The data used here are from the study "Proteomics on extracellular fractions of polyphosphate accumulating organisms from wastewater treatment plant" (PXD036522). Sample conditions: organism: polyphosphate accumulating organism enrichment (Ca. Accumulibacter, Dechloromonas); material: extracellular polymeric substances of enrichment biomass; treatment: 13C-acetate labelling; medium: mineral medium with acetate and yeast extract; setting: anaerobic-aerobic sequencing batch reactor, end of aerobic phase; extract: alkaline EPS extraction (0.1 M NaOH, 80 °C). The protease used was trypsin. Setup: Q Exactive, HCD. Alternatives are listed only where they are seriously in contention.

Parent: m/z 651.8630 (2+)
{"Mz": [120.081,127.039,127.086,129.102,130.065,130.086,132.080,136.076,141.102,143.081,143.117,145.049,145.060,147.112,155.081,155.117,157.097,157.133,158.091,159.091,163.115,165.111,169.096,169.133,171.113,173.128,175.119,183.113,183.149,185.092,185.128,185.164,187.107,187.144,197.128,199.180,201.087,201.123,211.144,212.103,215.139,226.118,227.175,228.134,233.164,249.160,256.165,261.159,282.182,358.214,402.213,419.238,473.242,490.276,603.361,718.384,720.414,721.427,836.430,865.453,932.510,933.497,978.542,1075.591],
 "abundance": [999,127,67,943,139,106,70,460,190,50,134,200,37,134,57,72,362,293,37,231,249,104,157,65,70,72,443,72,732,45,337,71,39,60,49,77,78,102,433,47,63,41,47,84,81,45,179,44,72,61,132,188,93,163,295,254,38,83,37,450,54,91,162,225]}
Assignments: [(175.119, "y1"), (419.238, "y3"), (490.276, "y4"), (603.361, "y5"), (718.384, "y6"), (865.453, "y7"), (978.542, "y8"), (1075.591, "y9"), (157.097, "b2"), (228.134, "b3"), (158.091, "y1-NH3"), (402.213, "y3-NH3"), (129.102, "a2"), (141.102, "internal-AP-CO"), (143.117, "internal-VA-CO"), (157.133, "internal-LA-CO"), (169.096, "internal-AP"), (171.113, "internal-VA"), (183.149, "internal-PL-CO"), (185.128, "internal-LA"), (211.144, "internal-PL"), (233.164, "internal-LF-CO"), (261.159, "internal-LF"), (282.182, "internal-APL"), (358.214, "internal-PLF"), (473.242, "internal-PLFD"), (120.081, "Imm-F")]
Peptide: GVAPLFDLAPFR
Estimated probability: 0.99
PTMs: none
Molecular formula: C63H95N15O15
Calculated mass: 1301.7132 Da
Precursor error: -1.4 ppm
Backbone bonds with an ion: 9 of 11
Observed mass: 1301.711 Da
Order not fixed by the main ion series: G1-V2, P10-F11